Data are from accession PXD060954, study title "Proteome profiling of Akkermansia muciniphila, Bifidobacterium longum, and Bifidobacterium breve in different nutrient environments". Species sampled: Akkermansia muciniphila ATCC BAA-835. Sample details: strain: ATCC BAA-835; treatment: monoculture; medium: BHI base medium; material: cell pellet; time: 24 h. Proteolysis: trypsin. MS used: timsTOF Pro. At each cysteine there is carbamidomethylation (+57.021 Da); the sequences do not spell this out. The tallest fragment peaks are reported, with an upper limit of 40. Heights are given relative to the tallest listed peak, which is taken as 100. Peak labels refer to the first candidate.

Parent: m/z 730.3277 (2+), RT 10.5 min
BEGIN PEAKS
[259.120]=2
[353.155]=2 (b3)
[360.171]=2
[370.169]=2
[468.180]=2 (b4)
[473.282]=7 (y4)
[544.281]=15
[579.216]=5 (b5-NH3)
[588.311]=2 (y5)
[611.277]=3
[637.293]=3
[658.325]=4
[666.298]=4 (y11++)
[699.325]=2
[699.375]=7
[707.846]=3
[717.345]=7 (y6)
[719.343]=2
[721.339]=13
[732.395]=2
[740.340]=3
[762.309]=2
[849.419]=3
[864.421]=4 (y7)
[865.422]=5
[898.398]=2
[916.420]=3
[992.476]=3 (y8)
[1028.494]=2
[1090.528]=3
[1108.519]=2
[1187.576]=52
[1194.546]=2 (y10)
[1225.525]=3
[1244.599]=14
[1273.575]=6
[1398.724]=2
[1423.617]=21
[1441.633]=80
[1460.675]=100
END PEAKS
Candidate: QHSDQFEDNLAR
Match probability: 90%
PTMs: none | Monoisotopic mass: 1458.6488 Da | Mass error: -5.4 ppm | Share of listed intensity explained: 10% | Bonds covered: 8 of 11 | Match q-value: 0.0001 | Measured neutral mass: 1458.641 Da | Order not fixed by the main ion series: N9-R12